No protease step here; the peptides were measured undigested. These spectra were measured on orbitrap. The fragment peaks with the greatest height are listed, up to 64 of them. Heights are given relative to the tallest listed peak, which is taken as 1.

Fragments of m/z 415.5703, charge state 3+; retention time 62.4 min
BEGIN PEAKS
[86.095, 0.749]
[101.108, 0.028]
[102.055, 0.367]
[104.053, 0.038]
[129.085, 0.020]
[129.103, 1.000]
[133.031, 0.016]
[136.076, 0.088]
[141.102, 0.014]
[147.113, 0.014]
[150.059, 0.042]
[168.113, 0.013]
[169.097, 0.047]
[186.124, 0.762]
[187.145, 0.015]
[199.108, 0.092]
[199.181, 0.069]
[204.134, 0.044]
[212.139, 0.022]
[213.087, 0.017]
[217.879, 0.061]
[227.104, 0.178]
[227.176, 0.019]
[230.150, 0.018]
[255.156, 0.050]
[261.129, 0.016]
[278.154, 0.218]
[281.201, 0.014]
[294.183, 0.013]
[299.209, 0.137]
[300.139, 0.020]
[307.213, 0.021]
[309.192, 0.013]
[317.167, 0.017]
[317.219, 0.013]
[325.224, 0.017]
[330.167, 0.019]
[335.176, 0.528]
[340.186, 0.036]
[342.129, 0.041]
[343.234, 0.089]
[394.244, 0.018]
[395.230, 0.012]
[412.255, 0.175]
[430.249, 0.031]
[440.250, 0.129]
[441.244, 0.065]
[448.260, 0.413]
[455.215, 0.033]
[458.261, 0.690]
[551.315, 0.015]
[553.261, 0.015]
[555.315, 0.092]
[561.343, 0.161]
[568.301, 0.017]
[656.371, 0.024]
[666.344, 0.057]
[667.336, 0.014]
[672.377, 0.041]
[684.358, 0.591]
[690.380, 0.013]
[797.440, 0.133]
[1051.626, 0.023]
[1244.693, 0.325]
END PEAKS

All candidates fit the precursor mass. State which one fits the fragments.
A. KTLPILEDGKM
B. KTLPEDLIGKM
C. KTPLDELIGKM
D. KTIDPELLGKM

KTIDPELLGKM, choice D.

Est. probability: 99%
Assignments:
- 86.095: imm(L/I)
- 101.108: a1
- 102.055: imm(E)
- 104.053: imm(M)
- 150.059: y1
- 186.124: int(GK)
- 199.108: int(PE-CO)
- 199.181: int(LL-CO)
- 212.139: b2-H2O
- 213.087: int(DP)
- 227.104: int(PE)
- 227.176: int(LL)
- 230.150: b2
- 261.129: y2-NH3
- 278.154: y2
- 299.209: int(LGK)
- 317.167: y3-H2O
- 325.224: b3-H2O
- 330.167: int(TID)
- 335.176: y3
- 340.186: int(PEL)
- 342.129: int(DPE)
- 343.234: b3
- 430.249: y4-H2O
- 440.250: b4-H2O
- 448.260: y4
- 455.215: int(IDPE)
- 458.261: b4
- 555.315: b5
- 561.343: y5
- 666.344: b6-H2O
- 667.336: b6-NH3
- 672.377: y6-H2O
- 684.358: b6
- 690.380: y6
- 797.440: b7
- 1244.693: p